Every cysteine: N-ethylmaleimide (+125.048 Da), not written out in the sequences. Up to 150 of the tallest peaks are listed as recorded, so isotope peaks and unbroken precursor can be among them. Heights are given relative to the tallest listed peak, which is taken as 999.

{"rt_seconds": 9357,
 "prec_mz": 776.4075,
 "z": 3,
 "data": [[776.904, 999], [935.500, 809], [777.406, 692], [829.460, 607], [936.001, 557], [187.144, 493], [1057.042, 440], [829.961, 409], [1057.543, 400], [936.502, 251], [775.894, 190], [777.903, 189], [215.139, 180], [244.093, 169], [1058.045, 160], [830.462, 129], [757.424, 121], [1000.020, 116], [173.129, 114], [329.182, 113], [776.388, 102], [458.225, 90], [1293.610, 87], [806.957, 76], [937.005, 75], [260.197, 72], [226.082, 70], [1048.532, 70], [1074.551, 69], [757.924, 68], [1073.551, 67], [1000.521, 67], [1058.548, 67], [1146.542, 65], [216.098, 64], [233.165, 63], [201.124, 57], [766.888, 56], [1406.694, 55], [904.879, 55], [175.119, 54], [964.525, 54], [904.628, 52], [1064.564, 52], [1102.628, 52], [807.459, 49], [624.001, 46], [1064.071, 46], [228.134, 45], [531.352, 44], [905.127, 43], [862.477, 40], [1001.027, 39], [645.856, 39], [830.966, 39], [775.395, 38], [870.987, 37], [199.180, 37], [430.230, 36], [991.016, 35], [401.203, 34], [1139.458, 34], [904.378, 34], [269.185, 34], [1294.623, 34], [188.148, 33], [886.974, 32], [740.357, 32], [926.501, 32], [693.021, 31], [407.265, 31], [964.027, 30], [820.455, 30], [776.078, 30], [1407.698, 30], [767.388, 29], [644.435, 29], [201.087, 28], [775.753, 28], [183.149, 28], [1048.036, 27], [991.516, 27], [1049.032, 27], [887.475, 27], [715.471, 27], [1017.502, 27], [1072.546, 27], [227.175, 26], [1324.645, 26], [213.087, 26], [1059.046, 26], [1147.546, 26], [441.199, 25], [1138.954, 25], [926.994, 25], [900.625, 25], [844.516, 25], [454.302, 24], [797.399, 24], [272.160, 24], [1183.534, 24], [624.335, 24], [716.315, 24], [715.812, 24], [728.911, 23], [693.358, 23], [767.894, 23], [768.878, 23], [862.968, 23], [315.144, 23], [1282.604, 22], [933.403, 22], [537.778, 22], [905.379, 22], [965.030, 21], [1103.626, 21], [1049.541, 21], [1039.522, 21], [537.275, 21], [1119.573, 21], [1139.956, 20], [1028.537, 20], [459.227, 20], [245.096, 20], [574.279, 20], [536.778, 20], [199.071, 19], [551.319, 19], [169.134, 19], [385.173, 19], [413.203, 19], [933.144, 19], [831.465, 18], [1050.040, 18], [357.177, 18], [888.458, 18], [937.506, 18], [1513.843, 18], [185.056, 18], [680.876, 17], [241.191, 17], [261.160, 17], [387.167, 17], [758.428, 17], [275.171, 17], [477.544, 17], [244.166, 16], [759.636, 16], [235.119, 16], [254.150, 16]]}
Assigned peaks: 260.197 y2 +IK, 187.144 y3++ +L, 531.352 y5 +GT, 644.435 y6 +L, 715.471 y7 +A, 844.516 y8 +E, 680.876 y13++, 829.460 y16++ +PTV, 886.974 y17++ +D, 935.500 y18++ +P, 1000.020 y19++ +E, 1057.042 y20++ +N, 215.139 b2 +TL, 329.182 b3 +N, 458.225 b4 +E, 820.455 y16-H2O++, 926.501 y18-H2O++, 991.016 y19-H2O++, 1048.036 y20-H2O++, 1048.532 y20-NH3++, 441.199 b4-NH3, 430.230 a4, 173.129 int. TV-CO, 199.180 int. LI-CO, 201.087 int. AE, 201.124 int. TV, 213.087 int. PD, 216.098 int. NE-CO, 226.082 int. NE-H2O, 227.175 int. LI, 228.134 int. LN, 244.093 int. NE, 254.150 int. LGT-H2O, 272.160 int. LGT, 357.177 int. LNE, 413.203 int. DPTV, 245.096 int. NE 13C, 459.227 b4 13C, 829.961 y16++ 13C, 830.462 y16++ 13C2, 830.966 y16++ 13C3, 887.475 y17++ 13C, 926.994 y18-H2O++ 13C, 936.001 y18++ 13C, 936.502 y18++ 13C2, 937.005 y18++ 13C3, 991.516 y19-H2O++ 13C, 1000.521 y19++ 13C, 1001.027 y19++ 13C2, 1049.032 y20-NH3++ 13C, 1049.541 y20-NH3++ 13C2, 1050.040 y20-NH3++ 13C3, 1057.543 y20++ 13C, 1058.045 y20++ 13C2, 1058.548 y20++ 13C3
Potential peptides:
- TLNEPDPTVRDSSAEALGTLIK, probability 99%
Mods: none
Chemical formula: C99H167N27O37
Share of listed intensity explained: 56%
Bonds covered: 12 of 21
Measured neutral mass: 2326.201 Da

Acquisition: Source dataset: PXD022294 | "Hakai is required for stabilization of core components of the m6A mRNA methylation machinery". organism=Drosophila melanogaster. Experimental condition: strain: S2R+; material: cells; genotype: control knockdown (lacZ dsRNA). The digesting enzyme was trypsin. Note that the data were acquired on Q Exactive Plus with HCD fragmentation.